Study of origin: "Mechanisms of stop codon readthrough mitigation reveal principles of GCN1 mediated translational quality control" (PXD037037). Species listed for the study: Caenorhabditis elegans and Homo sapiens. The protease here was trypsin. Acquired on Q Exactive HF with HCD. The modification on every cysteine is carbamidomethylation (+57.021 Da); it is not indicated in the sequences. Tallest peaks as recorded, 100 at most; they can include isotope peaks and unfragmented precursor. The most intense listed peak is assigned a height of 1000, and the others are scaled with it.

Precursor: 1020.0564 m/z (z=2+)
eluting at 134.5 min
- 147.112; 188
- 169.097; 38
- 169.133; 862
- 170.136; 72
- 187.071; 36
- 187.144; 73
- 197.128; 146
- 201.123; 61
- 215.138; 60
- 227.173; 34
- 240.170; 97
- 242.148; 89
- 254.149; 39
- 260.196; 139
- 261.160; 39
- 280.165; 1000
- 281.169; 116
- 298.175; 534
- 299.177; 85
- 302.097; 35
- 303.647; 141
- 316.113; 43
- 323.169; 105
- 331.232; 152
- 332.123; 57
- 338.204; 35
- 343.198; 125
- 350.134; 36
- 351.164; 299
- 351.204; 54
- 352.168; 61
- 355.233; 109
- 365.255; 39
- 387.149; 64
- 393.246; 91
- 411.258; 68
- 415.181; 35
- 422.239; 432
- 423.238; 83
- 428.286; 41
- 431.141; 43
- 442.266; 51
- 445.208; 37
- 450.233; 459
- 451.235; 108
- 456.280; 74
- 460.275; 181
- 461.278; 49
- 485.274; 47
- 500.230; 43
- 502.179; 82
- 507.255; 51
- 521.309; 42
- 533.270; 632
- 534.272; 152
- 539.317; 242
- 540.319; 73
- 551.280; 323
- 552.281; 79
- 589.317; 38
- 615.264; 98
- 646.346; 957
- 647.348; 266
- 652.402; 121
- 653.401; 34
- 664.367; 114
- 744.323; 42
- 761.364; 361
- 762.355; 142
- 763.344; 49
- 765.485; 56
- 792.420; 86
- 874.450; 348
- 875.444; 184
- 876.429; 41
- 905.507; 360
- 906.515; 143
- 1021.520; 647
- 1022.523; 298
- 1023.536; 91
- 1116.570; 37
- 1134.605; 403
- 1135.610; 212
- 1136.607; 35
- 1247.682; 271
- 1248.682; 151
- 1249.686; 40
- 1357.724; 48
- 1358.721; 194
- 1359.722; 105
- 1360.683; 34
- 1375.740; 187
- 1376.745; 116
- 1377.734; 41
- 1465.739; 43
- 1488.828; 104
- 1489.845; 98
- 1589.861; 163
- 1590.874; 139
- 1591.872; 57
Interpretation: [-17.0265]-QAAPVTLQLLFLDGEEALK
Certainty: almost certain
Other candidates: none
PTMs: cyclisation to pyroglutamate on the N-terminus; Molecular formula: C94H151N21O29; Precursor mass error: -0.2 ppm; Intensity explained: 73%; Cleavages seen: 13 of 18; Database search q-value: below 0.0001; Protein: Glutaminyl-peptide cyclotransferase-like protein (QPCTL, Q9NXS2); Protein positions: 211-229; Protein's organism: Homo sapiens; Observed mass: 2038.098 Da
Interpreted peaks: 280.165 int PVT-H2O, 169.133 int PV-CO, 533.270 b6-H2O, 298.175 int PVT, 450.233 b5, 422.239 a5, 1134.605 y10, 761.364 y7, 905.507 b9, 874.450 y8, 551.280 b6, 351.164 b4, 1247.682 y11, 539.317 int PVTLQ, 1135.610 y10 iso1, 1358.721 y12-NH3, 147.112 y1, 1375.740 y12, 460.275 y4, 1589.861 y14, 331.232 y3, 534.272 b6-H2O iso1, 1248.682 y11 iso1, 197.128 int PV, 906.515 b9 iso1, 260.196 y2, 1590.874 y14 iso1, 343.198 int TLQ, 652.402 int PVTLQL, 1376.745 y12 iso1, 281.169 int PVT-H2O iso1, 664.367 b7, 355.233 int LQL, 451.235 b5 iso1, 323.169 a4, 1359.722 y12-NH3 iso1, 1488.828 y13, 242.148 int LQ, 792.420 b8, 299.177 int PVT iso1, 552.281 b6 iso1, 456.280 int TLQL, 187.144 int TL-CO, 540.319 int PVTLQ iso1, 170.136 int PV-CO iso1, 411.258 int PVTL, 387.149 int GEEA, 352.168 b4 iso1, 201.123 int VT, 215.138 int TL, 1591.872 y14 iso2, 442.266 y4-H2O, 461.278 y4 iso1, 1357.724 y12-H2O, 431.141 int DGEE, 316.113 int GEE, 1249.686 y11 iso2, 261.160 int LF, 169.097 int AP, 589.317 y5, 187.071 int GE, 1136.607 y10 iso2, 415.181 int LDGE, 302.097 int DGE, 653.401 int PVTLQL iso1, 227.173 int LL